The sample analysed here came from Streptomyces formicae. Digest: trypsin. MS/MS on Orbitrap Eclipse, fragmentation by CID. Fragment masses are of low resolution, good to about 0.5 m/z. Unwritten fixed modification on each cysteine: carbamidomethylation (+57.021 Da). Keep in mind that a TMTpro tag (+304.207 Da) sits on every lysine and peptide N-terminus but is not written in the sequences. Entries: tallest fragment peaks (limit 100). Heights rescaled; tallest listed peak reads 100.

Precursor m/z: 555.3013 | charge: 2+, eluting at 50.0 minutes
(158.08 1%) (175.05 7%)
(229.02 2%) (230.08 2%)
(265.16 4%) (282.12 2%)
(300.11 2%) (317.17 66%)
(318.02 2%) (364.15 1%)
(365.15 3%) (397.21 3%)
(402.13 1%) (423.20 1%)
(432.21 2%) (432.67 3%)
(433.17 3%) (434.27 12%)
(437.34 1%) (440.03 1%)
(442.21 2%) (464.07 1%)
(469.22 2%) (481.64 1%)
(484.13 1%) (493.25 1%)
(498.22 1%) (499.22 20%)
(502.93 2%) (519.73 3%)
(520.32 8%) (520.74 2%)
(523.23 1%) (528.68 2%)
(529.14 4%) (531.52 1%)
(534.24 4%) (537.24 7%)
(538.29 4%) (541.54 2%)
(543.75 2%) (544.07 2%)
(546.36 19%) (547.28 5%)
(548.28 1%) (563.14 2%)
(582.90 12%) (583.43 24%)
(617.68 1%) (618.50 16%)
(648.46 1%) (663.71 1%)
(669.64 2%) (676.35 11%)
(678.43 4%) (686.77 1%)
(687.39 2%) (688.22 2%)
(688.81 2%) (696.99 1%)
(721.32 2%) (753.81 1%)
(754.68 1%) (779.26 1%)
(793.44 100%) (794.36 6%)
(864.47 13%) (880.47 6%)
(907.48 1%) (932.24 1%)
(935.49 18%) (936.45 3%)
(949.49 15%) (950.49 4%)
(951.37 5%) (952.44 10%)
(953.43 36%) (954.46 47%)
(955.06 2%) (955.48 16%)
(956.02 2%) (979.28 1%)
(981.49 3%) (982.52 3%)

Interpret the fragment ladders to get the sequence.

Precursor: m/z 555.3013; charge: 2+; neutral mass: 1108.588 Da.

y series, read from the C-terminus, beginning at water plus a proton (19.018):
y1 175.05: +156.03 = R
y3 317.17: +142.12 = perhaps A + A
y4 432.21: +115.04 = D
y6 676.35: +244.14 = possibly D + E, or F + P, or L/I + M, or M(+15.99) + P
The whole peptide (MH+) lies 433.25 above the last y ion, matching E with the terminal +304.21

b ladder from the N-terminus, baseline proton = 1.007:
b1 434.27: +433.26 = E with the terminal +304.21
b3 678.43: +244.16 = possibly D + E, or F + P, or L/I + M, or M(+15.99) + P
b4 793.44: +115.01 = D
b5 864.47: +71.03 = A
b6 935.49: +71.02 = A
Delta (MH+ - H2O - last b): 156.09 = R

The steps fix E<244.16>DAAR, where a mass stands for residues that they leave open.

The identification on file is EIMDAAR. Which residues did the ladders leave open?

244.16 Da is IM, whose residues add up to 244.125.
The whole peptide comes to 1108.587 Da, against 1108.588 measured.

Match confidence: very strong, 99%
Fragment annotation: 793.44: b4+, 317.17: y3+, 546.36: precursor-H2O++, 935.49: b6+, 864.47: b5+, 434.27: b1+, 676.35: y6+, 175.05: y1+, 794.36: b4+ isotope, 678.43: b3+, 936.45: b6+ isotope, 432.21: y4+